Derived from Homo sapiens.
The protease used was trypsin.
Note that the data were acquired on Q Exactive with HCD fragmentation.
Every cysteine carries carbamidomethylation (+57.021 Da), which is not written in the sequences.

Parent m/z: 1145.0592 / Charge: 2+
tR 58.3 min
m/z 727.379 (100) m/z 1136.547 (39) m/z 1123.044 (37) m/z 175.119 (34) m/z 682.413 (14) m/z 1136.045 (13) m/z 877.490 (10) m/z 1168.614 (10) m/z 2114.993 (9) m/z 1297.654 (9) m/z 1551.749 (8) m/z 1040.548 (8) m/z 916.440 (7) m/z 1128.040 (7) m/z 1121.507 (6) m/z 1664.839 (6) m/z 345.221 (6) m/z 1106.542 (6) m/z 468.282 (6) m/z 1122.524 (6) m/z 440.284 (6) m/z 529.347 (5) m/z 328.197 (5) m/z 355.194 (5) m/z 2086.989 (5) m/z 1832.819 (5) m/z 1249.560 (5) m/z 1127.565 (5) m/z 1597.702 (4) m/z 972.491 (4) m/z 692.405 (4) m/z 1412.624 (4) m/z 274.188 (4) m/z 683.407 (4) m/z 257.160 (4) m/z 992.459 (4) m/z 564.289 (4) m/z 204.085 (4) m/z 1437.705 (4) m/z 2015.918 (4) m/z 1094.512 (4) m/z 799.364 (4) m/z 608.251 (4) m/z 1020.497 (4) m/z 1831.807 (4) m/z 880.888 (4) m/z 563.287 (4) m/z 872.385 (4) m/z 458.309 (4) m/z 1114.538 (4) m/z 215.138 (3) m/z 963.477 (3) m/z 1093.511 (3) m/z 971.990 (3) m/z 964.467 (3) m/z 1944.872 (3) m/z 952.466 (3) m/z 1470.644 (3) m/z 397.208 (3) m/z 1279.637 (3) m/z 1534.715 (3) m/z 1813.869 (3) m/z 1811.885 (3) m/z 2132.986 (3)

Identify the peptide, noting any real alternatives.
{"TMNNFLDREQYGQYALAVR": "99%"}

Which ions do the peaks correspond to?
175.119 [y1], 274.188 [y2], 345.221 [y3], 458.309 [y4], 529.347 [y5], 692.405 [y6], 877.490 [y8], 1040.548 [y9], 1168.614 [y10], 1297.654 [y11], 727.379 [y12^2], 971.990 [y16^2], 608.251 [b5], 992.459 [b8], 1121.507 [b9], 1249.560 [b10], 1412.624 [b11], 1597.702 [b13], 799.364 [b13^2], 880.888 [b14^2], 1831.807 [b15], 1944.872 [b16], 2015.918 [b17], 2114.993 [b18], 257.160 [y2-NH3], 328.197 [y3-NH3], 1279.637 [y11-H2O], 1551.749 [y13-NH3], 1664.839 [y14-NH3], 1811.885 [y15-NH3], 963.477 [y16-NH3^2], 1020.497 [y17-NH3^2], 872.385 [b14-NH3^2], 964.467 [a8], 1093.511 [a9], 2086.989 [a18], 1136.045 [p-H2O^2], 1136.547 [p-NH3^2], 972.491 [y16^2 13C], 1094.512 [a9 13C], 1832.819 [b15 13C]

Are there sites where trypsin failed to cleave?
The sequence shows 1: after R8.

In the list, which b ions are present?
b5, b8, b9, b10, b11, b13, b14, b15, b16, b17 and b18.